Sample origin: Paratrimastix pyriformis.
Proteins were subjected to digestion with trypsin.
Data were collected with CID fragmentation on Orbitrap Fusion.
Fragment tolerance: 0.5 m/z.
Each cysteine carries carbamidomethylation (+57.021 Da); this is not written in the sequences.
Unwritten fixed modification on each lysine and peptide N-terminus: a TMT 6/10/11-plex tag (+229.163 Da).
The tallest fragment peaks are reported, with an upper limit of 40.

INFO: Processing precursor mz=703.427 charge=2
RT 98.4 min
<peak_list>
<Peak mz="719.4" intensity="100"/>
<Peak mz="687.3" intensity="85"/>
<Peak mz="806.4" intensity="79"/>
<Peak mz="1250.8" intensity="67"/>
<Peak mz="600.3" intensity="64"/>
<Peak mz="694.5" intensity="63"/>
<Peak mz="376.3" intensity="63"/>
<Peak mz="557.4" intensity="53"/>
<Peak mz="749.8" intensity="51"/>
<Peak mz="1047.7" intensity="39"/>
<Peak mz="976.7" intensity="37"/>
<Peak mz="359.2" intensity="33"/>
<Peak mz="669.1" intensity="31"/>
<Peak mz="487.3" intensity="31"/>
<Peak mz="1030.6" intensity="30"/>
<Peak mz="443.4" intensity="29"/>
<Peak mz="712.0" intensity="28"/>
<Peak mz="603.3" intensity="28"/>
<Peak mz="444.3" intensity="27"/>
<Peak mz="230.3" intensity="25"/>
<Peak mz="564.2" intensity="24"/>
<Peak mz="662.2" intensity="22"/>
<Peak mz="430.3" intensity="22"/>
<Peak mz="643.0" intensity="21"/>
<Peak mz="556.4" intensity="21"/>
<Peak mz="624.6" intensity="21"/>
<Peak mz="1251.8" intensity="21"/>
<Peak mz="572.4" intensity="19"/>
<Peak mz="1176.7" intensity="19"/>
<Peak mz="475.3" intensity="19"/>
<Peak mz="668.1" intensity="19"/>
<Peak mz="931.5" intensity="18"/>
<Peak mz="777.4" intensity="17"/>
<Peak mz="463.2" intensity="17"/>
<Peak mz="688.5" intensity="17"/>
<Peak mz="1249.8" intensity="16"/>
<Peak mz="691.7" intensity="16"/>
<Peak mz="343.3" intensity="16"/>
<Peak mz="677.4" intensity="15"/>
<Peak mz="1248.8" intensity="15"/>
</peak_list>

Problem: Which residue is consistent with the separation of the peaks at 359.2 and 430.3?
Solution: The spacing of 71.1 matches alanine (A), whose residue mass is 71.0.

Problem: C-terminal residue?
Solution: K, lysine.

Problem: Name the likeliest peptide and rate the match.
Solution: EAGLSPFVK [99%]

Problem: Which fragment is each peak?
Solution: 359.2: b_1; 376.3: y_1; 430.3: b_2; 475.3: y_2; 487.3: b_3; 572.4: a_4; 600.3: b_4; 687.3: b_5; 688.5: b_5 isotope; 694.5: parent-H2O^2; 719.4: y_4; 806.4: y_5; 931.5: b_7; 976.7: y_7; 1030.6: b_8; 1047.7: y_8

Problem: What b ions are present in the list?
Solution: b1, b2, b3, b4, b5, b7 and b8.

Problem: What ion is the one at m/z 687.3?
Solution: At m/z 687.3 the ion is b_5, which denotes the first 5 residues (EAGLS), charge 1+.

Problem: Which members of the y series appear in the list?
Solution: y1, y2, y4, y5, y7 and y8.